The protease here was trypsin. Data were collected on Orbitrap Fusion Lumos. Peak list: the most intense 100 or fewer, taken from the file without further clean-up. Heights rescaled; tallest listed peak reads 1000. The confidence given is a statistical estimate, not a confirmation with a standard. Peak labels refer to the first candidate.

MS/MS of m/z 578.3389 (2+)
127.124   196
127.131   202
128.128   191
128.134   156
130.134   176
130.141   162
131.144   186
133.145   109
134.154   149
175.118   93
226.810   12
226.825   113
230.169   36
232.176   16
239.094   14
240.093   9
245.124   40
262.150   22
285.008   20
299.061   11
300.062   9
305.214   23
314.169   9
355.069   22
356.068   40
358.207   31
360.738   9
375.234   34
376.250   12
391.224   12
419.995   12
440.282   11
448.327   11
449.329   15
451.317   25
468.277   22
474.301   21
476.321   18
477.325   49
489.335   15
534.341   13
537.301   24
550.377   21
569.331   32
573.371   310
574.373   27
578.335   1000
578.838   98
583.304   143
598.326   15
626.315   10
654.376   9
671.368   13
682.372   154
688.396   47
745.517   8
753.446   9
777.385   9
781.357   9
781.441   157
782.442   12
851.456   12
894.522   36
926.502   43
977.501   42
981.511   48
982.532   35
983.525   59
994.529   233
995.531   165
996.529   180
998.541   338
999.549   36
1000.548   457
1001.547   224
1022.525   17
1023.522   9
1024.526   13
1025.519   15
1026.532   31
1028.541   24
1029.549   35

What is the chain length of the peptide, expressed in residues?
7 residues.

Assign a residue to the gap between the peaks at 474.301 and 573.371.
The distance between the peaks is 99.070, which fits the residue mass of valine (V), 99.068.

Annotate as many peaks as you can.
127.124 reporter, 127.131 reporter, 128.128 reporter, 128.134 reporter, 130.134 reporter, 130.141 reporter, 131.144 reporter, 133.145 reporter, 134.154 reporter, 175.118 y1, 245.124 y2-NH3, 262.150 y2, 305.214 tag ion, 314.169 int DVV, 358.207 y3-NH3, 375.234 y3, 440.282 a1, 468.277 b1, 474.301 y4, 569.331 precursor-H2O(2+), 573.371 y5, 574.373 y5 isotope, 578.335 precursor(2+), 578.838 precursor(2+) isotope, 583.304 b2, 654.376 a3, 671.368 y6-NH3, 682.372 b3, 688.396 y6, 753.446 a4, 781.441 b4, 782.442 b4 isotope, 894.522 b5

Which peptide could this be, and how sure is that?
[TMTpro]-YDVVISR
Match confidence: 0.99

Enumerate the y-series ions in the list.
y1, y2, y3, y4, y5 and y6.

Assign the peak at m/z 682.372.
m/z 682.372, ion b3, the first 3 residues (YDV), charge 1+.

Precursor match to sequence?
The calculated m/z is 578.3383, so the error is +1.1 ppm.

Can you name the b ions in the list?
b1, b2, b3, b4 and b5.